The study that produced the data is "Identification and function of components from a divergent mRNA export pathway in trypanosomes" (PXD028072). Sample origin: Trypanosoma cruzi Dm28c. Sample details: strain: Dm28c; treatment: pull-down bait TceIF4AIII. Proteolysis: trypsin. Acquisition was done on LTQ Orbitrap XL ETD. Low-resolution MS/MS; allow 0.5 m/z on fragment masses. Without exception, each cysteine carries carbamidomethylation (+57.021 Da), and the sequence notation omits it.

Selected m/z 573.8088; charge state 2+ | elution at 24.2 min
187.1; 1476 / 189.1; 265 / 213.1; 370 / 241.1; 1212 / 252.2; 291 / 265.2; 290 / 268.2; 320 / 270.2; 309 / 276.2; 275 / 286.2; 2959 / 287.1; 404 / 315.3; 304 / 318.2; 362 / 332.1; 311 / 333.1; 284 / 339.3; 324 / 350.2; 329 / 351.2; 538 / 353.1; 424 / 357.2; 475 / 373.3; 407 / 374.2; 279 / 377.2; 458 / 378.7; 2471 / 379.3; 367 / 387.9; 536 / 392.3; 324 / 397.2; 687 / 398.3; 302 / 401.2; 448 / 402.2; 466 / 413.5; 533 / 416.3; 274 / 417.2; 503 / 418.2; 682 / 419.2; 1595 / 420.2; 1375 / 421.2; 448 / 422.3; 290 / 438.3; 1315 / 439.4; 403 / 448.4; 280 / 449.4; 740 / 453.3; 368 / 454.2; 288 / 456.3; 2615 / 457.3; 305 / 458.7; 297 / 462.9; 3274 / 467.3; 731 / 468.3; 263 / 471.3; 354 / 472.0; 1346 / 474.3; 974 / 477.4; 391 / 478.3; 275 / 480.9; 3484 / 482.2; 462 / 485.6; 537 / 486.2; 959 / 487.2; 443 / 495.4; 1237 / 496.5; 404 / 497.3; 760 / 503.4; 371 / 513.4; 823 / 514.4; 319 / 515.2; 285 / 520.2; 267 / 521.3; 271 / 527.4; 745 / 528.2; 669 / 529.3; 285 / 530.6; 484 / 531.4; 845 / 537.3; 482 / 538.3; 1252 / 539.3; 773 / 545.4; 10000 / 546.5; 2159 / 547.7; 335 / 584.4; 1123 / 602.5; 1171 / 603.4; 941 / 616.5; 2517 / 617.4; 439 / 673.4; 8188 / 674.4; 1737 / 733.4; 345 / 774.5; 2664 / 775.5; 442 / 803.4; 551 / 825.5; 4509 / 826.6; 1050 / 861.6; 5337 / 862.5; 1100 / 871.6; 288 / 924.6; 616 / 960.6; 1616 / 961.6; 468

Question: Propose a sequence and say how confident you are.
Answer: SVVSTGAPATTR 99%

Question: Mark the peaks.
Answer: {"276.2": "y2", "377.2": "y3", "448.4": "y4", "545.4": "y5", "616.5": "y6", "673.4": "y7", "774.5": "y8", "861.6": "y9", "960.6": "y10", "480.9": "y10++", "187.1": "b2", "286.2": "b3", "373.3": "b4", "474.3": "b5", "531.4": "b6", "602.5": "b7", "871.6": "b10", "472.0": "y10-H2O++", "268.2": "b3-H2O", "456.3": "b5-H2O", "513.4": "b6-H2O", "584.4": "b7-H2O", "457.3": "b5-H2O M+1", "514.4": "b6-H2O M+1", "546.5": "y5 M+1", "617.4": "y6 M+1", "674.4": "y7 M+1", "775.5": "y8 M+1", "862.5": "y9 M+1", "961.6": "y10 M+1"}

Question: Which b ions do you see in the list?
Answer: b2, b3, b4, b5, b6, b7 and b10.

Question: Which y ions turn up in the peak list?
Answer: y2, y3, y4, y5, y6, y7, y8, y9 and y10.

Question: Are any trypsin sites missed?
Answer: None present.

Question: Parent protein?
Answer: Immunodominant antigen (TCDM_05424, V5AYZ2), residues 445 to 456.